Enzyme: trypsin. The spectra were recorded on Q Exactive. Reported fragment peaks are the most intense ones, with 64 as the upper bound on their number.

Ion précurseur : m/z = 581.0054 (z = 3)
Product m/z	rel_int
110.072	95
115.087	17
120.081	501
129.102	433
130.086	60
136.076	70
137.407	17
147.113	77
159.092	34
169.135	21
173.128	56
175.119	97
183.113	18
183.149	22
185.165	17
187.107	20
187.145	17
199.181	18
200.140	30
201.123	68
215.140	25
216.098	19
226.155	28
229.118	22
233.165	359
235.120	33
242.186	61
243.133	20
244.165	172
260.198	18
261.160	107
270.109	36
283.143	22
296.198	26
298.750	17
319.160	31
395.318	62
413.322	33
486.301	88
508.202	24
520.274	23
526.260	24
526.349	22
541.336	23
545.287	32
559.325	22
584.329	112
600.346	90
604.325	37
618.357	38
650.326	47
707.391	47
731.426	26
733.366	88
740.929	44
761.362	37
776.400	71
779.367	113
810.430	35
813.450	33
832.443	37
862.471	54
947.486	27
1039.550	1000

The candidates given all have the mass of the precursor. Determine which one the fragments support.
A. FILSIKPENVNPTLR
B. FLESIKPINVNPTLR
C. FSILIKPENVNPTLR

A = FILSIKPENVNPTLR. b and y ions matched: 9 for A, 6 for B and 7 for C.

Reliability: 0.99
Annotated peaks:
175.119	y1
486.301	y4
600.346	y5
813.450	y7
1039.550	y9
520.274	y9++
584.329	y10++
740.929	y13++
261.160	b2
233.165	a2
173.128	internal-LS-CO
183.113	internal-LS-H2O
187.145	internal-TL-CO
201.123	internal-LS
215.140	internal-TL
226.155	internal-KP
242.186	internal-IK
120.081	immonium F